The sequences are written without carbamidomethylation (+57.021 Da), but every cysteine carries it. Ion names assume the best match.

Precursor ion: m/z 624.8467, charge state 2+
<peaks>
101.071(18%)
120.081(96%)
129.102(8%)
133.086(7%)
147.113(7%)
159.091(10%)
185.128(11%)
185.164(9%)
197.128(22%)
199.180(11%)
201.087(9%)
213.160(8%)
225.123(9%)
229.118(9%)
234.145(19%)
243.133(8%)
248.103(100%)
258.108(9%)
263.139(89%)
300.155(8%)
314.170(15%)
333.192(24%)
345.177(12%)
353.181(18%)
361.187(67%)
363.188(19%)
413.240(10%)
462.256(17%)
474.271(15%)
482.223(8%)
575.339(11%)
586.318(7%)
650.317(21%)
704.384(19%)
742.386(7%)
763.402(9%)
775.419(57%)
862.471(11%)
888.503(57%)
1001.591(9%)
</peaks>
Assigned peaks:
* 147.11 = y1
* 234.15 = y2
* 363.19 = y3
* 462.26 = y4
* 575.34 = y5
* 704.38 = y6
* 775.42 = y7
* 888.50 = y8
* 1001.59 = y9
* 248.10 = b2
* 361.19 = b3
* 474.27 = b4
* 129.10 = y1-H2O
* 345.18 = y3-H2O
* 333.19 = a3
* 185.13 = int(IA)
* 185.16 = int(IV-CO)
* 201.09 = int(AE)
* 213.16 = int(IV)
* 225.12 = int(EI-H2O)
* 229.12 = int(VE)
* 243.13 = int(EI)
* 314.17 = int(IAE)
* 413.24 = int(AEIV)
* 120.08 = imm. F
Possible sequences:
1. [+43.0058]-GFIIAEIVESK, 99%
Chemical formula: C57H93N13O18 | Bond coverage: 9 of 10 | Measured neutral mass: 1247.679 Da | Order taken from the database: G1-F2

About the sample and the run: Species: Homo sapiens. Conditions of this sample: material: prostate tissue (FFPE); method: Super-SILAC spike-in, Q Exactive; extract: whole cell protein extract, FASP, SAX fractionated. Protease used: trypsin. The spectra were recorded with HCD fragmentation.